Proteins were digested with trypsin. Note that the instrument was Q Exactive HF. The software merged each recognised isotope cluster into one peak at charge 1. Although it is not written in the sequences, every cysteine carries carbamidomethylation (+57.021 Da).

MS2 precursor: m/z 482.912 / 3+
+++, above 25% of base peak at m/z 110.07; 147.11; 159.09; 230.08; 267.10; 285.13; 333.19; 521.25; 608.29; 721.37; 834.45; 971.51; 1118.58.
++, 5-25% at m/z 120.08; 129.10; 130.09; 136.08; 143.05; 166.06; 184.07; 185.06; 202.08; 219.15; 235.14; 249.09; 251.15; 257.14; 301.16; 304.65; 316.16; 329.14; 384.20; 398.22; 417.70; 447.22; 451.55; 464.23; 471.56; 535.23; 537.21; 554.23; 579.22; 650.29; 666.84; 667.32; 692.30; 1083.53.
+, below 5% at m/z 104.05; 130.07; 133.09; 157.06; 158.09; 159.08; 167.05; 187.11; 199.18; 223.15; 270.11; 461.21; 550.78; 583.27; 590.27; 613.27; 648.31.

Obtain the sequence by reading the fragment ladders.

For precursor m/z 482.912 and charge 3+: neutral mass 1445.714 Da.

We read the y series from the C-terminus, starting from water plus a proton (19.018):
y1 147.11: +128.09 = K
y2 333.19: +186.08 = W
y3 464.23: +131.04 = M
y4 521.25: +57.02 = G
y5 608.29: +87.04 = S
y6 721.37: +113.08 = L/I
y7 834.45: +113.08 = L/I
y8 971.51: +137.06 = H
y9 1118.58: +147.07 = F
MH+ - last y ion: 328.14 = a gap (residues unknown)

b series, N-terminal end first, starting from the mass of a proton (1.007):
b2 230.08: +229.07 = a gap (could be D + N, in either order)
b3 329.14: +99.06 = V
b5 613.27: +284.13 = a gap (could be F + H, in either order)

Combined: (229.07 Da)VFHLLSGMWK. These steps give only the mass of each gap. Each L may be isoleucine.

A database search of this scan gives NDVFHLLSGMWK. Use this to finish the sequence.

The gap of 229.07 is ND, calculated 229.070.
Total: 1445.713 Da calculated, 1445.714 Da from the precursor.

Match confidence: secure, 99%
Peak labels:
Imm-M: 104.05
Imm-H: 110.07
Imm-F: 120.08
y1-H2O: 129.10
y1-NH3: 130.09
y1: 147.11
Imm-W: 159.09
a2: 202.08
HL-CO internal: 223.15
b2: 230.08
HL internal: 251.15
FH-CO internal: 257.14
FH internal: 285.13
y5^2: 304.65
y2-NH3: 316.16
b3: 329.14
y2: 333.19
VFH internal: 384.20
FHL internal: 398.22
y3: 464.23
y4: 521.25
y9-H2O^2: 550.78
y5-H2O: 590.27
y5: 608.29
b5: 613.27
y11^2: 666.84
y6: 721.37
y7: 834.45
y8: 971.51
y9: 1118.58